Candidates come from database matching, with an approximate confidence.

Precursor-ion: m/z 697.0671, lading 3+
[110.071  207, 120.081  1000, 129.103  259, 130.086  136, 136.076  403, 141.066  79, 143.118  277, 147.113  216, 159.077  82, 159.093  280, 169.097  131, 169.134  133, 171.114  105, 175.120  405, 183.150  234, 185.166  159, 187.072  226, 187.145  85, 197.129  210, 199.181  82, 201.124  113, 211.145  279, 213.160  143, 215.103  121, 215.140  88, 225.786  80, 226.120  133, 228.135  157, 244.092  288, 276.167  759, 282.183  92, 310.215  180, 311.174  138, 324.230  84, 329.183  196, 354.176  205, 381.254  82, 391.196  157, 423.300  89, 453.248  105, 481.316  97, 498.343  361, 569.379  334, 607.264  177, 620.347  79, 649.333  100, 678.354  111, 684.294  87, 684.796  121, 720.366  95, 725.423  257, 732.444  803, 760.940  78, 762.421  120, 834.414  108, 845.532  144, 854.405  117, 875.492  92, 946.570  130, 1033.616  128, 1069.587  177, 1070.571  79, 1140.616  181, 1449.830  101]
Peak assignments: 110.071 [imm. H], 129.103 [y1-18], 130.086 [y1-17], 147.113 [y1], 159.077 [a2], 159.093 [imm. W], 187.072 [b2], 228.135 [internal VAG], 244.092 [b3], 282.183 [internal IAP], 329.183 [internal LGGT], 381.254 [internal VIAP], 620.347 [y12^2], 649.333 [y6], 725.423 [y14^2], 760.940 [y15^2], 762.421 [y7], 875.492 [y8], 1069.587 [y10], 1140.616 [y11], 1449.830 [y14]
Best match: GEGIVIAPLVAGHLLGGTTWK
How sure: confident
Lower-ranked matches: none found
Molecular formula: C97H157N25O26
Theoretical neutral mass: 2088.1732 Da
Mass error: +3.0 ppm
Cleavages seen: 11 of 20
Neutral mass: 2088.179 Da
Likely also present: VPIIVTGNDFSTLYAPLIR (3+, m/z 697.06): 175.120 [y1], 197.129 [b2], 310.215 [b3], 423.300 [b4], 498.343 [y4], 569.379 [y5], 732.444 [y6], 845.532 [y7], 946.570 [y8]

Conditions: The protease here was trypsin. Precursor fragmentation: HCD.